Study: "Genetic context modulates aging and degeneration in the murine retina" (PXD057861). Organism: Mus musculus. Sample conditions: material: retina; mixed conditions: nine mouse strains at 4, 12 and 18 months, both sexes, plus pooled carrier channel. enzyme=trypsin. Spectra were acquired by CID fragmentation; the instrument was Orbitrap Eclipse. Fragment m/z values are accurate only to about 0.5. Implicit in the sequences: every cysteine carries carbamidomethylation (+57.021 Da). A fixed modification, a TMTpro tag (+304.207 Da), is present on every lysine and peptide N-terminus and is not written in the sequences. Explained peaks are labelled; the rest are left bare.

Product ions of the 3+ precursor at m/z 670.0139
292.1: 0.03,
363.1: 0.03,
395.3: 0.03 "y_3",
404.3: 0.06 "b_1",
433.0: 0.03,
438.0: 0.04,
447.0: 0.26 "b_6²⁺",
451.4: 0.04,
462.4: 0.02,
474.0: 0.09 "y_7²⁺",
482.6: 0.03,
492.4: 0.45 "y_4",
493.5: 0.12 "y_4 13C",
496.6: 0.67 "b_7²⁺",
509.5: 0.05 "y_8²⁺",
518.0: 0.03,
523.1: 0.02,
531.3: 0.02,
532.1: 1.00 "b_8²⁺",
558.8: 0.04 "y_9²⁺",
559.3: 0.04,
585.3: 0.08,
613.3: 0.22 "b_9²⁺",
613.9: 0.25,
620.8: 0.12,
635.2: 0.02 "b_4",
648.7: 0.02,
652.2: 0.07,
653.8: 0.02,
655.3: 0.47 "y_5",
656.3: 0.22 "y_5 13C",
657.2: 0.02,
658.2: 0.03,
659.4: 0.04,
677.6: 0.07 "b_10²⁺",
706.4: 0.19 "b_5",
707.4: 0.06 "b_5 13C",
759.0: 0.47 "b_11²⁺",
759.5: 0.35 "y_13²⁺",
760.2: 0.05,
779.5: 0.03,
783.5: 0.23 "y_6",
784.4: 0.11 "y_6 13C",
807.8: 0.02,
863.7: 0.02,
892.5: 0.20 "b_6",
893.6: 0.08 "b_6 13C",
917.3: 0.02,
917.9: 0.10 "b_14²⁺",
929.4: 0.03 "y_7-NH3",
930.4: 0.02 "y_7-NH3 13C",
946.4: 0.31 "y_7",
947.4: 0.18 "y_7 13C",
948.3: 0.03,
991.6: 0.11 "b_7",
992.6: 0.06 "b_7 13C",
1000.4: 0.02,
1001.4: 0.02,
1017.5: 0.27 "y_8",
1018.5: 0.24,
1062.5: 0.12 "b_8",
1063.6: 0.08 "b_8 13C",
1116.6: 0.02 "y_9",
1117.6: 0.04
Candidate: VSSGAWVAYQYPGYR (0.99)
Modified residues: only the fixed ones
Formula: C88[13C]7H135N21[15N]2O25
Monoisotopic mass: 2007.0175 Da
Share of listed intensity explained: 82%
Bonds covered: 12 of 14
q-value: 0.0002
Order not fixed by the main ion series: S3-G4, G13-Y14